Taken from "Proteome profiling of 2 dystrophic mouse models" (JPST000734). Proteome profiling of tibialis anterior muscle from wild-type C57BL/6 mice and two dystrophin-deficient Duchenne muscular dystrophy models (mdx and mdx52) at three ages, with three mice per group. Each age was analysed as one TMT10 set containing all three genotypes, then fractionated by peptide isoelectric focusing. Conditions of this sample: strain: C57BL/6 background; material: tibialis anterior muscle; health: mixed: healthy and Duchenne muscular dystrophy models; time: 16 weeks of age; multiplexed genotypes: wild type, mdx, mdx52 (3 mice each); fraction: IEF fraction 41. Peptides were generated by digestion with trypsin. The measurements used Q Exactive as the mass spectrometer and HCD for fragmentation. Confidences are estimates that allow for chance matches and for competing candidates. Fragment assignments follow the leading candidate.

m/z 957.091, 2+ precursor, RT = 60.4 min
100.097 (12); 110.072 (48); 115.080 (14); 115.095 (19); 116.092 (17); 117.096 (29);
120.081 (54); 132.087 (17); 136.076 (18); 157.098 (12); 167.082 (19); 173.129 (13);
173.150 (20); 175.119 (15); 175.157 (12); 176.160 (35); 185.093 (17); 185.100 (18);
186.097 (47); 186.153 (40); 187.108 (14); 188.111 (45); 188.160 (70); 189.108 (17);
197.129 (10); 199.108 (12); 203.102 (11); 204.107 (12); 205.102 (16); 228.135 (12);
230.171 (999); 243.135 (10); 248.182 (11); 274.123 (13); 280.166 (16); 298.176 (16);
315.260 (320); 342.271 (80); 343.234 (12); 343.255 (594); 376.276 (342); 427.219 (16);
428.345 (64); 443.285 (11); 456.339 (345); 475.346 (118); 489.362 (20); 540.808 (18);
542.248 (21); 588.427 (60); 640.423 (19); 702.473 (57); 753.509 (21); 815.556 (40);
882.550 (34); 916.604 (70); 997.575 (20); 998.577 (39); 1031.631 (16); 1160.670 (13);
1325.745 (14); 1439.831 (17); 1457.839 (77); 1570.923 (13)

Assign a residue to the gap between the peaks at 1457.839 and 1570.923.
Delta = 113.084; match: leucine or isoleucine (L/I) (residue mass 113.084).

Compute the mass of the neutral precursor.
1912.167 Da, found by subtracting 1.00728 from the m/z and multiplying the difference by 2.

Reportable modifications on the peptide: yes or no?
Yes. To report: a TMT 6/10/11-plex tag on the N-terminus and a TMT 6/10/11-plex tag on K13.

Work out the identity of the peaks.
376.28 (y1+ +K(tmt)); 475.35 (y2+ +V); 588.43 (y3+ +L); 702.47 (y4+ +N); 815.56 (y5+ +L); 916.60 (y6+ +T); 1031.63 (y7+ +D); 1160.67 (y8+ +E); 1457.84 (y11+ +PSL); 1570.92 (y12+ +L); 343.26 (b1+ +(tmt)-I); 456.34 (b2+ +L); 640.42 (b4+ +PS); 753.51 (b5+ +L); 882.55 (b6+ +E); 997.58 (b7+ +D); 1325.75 (b10+ +TLN); 1439.83 (y11-H2O+); 315.26 (a1+); 428.35 (a2+); 157.10 (internal-PS-CO); 167.08 (internal-PS-H2O); 185.09 (internal-PS); 228.14 (internal-LN); 243.14 (internal-LE); 280.17 (internal-LPS-H2O); 298.18 (internal-LPS); 427.22 (internal-PSLE); 542.25 (internal-PSLED); 230.17 (tag ion)

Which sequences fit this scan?
(tmt)-ILPSLEDTLNLVK(tmt)
Posterior probability: 99%

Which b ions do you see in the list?
b1, b2, b4, b5, b6, b7 and b10.

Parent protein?
tRNA-dihydrouridine(20) synthase [NAD(P)+]-like (Dus2, Q9D7B1), residues 158 to 170.